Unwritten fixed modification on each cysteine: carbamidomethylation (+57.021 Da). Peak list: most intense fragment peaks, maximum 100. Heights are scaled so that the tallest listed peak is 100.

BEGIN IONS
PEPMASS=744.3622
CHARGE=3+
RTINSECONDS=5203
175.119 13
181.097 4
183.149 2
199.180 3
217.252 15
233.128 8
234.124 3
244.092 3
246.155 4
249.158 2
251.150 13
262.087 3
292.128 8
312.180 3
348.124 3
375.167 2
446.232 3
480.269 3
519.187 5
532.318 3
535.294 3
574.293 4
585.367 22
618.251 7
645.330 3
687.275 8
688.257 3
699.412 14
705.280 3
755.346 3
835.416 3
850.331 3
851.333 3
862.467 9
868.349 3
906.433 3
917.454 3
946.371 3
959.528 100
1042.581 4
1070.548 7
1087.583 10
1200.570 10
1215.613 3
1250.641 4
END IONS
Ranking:
  M(+15.99)NEQVSYLYQPYNPSILR: confident
PTMs: oxidation on M1
Chemical formula: C100H151N25O31S
Intensity explained: 70%
Cleavages seen: 12 of 17
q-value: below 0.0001
Source protein: Phosphoenolpyruvate-protein phosphotransferase (ptsI, P45595)
Position in protein: 470-487
Protein's organism: Streptococcus mutans
Fragment assignments:
- 175.119: y1
- 585.367: y5
- 699.412: y6
- 862.467: y7
- 959.528: y8
- 480.269: y8(2+)
- 1087.583: y9
- 1250.641: y10
- 262.087: b2
- 519.187: b4
- 618.251: b5
- 705.280: b6
- 868.349: b7
- 1070.548: y9-NH3
- 535.294: y9-H2O(2+)
- 687.275: b6-H2O
- 688.257: b6-NH3
- 850.331: b7-H2O
- 851.333: b7-NH3
- 244.092: int. NE
- 292.128: int. YQ
- 375.167: int. PYN

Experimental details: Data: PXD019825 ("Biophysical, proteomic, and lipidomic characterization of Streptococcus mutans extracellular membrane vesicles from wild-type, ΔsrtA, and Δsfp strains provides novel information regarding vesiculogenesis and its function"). The sample was prepared from Streptococcus mutans serotype C. Protease for the digest: trypsin. Run on Q Exactive HF.